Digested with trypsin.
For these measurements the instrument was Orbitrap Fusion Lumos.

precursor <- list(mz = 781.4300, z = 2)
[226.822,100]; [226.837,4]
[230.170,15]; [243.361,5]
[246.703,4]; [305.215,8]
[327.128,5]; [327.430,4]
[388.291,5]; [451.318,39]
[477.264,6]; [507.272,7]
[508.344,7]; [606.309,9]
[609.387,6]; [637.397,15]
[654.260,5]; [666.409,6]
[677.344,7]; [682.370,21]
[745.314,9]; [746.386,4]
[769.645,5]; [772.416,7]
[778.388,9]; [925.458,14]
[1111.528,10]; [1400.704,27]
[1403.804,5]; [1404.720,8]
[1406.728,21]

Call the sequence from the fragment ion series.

Charge 2+ and m/z 781.4300 put the neutral mass of the precursor at 1560.845 Da.

b series read N-terminus first; origin at a proton (1.007):
b2 477.264: +476.257 = perhaps D + G, after taking off the terminal +304.21 (order unknown)
b3 606.309: +129.045 = E
b4 677.344: +71.035 = A
b5 778.388: +101.044 = T
b6 925.458: +147.070 = F
b7 1111.528: +186.070 = W
From the last b ion to the whole peptide (MH+ - H2O): 432.31 = K(+304.21)

Result: [476.257]EATFWK[+304.2071], incomplete where a mass is shown.

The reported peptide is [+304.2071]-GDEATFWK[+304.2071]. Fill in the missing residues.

Gap 476.257 -> [+304.2071]-GD (476.256)
Its calculated mass is 1560.843 Da, and the precursor gives 1560.845.

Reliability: 0.99
Fragment annotation:
| m/z | ion |
|---|---|
| 305.215 | tag ion |
| 451.318 | y1 |
| 477.264 | b2 |
| 606.309 | b3 |
| 637.397 | y2 |
| 677.344 | b4 |
| 772.416 | precursor-H2O^2 |
| 778.388 | b5 |
| 925.458 | b6 |
| 1111.528 | b7 |